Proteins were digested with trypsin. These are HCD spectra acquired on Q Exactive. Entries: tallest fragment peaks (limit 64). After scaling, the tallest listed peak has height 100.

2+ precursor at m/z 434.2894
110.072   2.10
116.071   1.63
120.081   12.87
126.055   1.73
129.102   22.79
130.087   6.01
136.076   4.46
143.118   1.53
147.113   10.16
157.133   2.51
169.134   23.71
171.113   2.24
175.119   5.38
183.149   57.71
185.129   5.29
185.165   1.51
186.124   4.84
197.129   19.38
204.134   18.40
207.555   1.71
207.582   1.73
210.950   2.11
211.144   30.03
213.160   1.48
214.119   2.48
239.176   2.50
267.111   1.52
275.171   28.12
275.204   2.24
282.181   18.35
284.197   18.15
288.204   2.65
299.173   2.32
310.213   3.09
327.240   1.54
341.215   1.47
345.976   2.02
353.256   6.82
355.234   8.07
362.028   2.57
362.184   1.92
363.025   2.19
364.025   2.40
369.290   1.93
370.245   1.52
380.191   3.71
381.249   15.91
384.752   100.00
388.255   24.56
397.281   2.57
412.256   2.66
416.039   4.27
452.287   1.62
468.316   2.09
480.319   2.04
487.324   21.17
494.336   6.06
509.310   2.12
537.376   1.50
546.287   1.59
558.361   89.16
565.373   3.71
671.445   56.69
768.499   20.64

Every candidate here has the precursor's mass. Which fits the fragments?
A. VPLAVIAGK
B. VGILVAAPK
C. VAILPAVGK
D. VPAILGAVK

A

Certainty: 99%
What each peak is: 147.113 [y1], 204.134 [y2], 275.171 [y3], 388.255 [y4], 487.324 [y5], 558.361 [y6], 671.445 [y7], 768.499 [y8], 384.752 [y8++], 197.129 [b2], 310.213 [b3], 381.249 [b4], 480.319 [b5], 129.102 [y1-H2O], 130.087 [y1-NH3], 186.124 [y2-H2O], 370.245 [y4-H2O], 169.134 [a2], 353.256 [a4], 143.118 [internal AV-CO], 157.133 [internal LA-CO], 171.113 [internal AV], 183.149 [internal PL-CO], 185.129 [internal LA], 185.165 [internal VI-CO], 211.144 [internal PL], 213.160 [internal VI], 282.181 [internal PLA], 284.197 [internal LAV], 355.234 [internal AVIA], 397.281 [internal LAVI], 494.336 [internal PLAVI], 565.373 [internal PLAVIA]